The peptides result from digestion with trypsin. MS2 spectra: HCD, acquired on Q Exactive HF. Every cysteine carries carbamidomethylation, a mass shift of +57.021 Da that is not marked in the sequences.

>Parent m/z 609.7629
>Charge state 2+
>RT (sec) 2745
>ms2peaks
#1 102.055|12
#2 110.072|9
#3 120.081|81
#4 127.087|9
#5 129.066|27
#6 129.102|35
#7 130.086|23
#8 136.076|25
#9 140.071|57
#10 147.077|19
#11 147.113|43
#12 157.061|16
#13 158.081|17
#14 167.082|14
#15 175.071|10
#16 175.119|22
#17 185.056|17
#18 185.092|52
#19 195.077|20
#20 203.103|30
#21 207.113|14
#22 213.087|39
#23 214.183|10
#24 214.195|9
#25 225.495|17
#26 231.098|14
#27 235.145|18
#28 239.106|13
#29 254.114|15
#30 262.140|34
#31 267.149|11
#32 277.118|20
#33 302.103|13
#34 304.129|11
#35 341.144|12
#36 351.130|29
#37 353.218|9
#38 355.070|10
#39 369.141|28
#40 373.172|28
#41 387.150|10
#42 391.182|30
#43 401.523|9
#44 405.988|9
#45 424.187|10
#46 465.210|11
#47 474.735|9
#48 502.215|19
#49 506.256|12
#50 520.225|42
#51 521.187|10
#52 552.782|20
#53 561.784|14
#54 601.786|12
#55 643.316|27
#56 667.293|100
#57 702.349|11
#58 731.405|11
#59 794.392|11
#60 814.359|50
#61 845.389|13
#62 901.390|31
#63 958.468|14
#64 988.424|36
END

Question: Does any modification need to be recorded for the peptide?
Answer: No, nothing to report.

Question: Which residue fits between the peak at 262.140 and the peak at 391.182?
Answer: Delta = 129.042; match: glutamate (E) (residue mass 129.043).

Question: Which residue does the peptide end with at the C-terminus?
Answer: K, that is, lysine.

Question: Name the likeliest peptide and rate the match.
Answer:
- ETSSFFEEDK (99%)

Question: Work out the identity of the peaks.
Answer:
102.055  a1
120.081  immonium F
129.102  y1-H2O
130.086  y1-NH3
147.077  int(SS-CO)
147.113  y1
157.061  int(SS-H2O)
175.071  int(SS)
203.103  a2
213.087  b2-H2O
231.098  b2
262.140  y2
277.118  int(FE)
373.172  y3-H2O
387.150  b4-H2O
391.182  y3
424.187  int(FFE)
502.215  y4-H2O
520.225  y4
521.187  int(FEED)
667.293  y5
814.359  y6
901.390  y7
988.424  y8

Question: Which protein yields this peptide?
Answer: DCC family protein At1g52590, chloroplastic (At1g52590, Q9SSR1, Arabidopsis thaliana), residues 43 to 52 (not unique: other genes encoding it, 3).

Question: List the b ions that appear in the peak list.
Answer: b2.

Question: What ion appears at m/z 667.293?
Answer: The ion y5 gives the peak at m/z 667.293; it corresponds to the last 5 residues (FEEDK), charge 1+.

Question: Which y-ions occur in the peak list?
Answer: y1, y2, y3, y4, y5, y6, y7 and y8.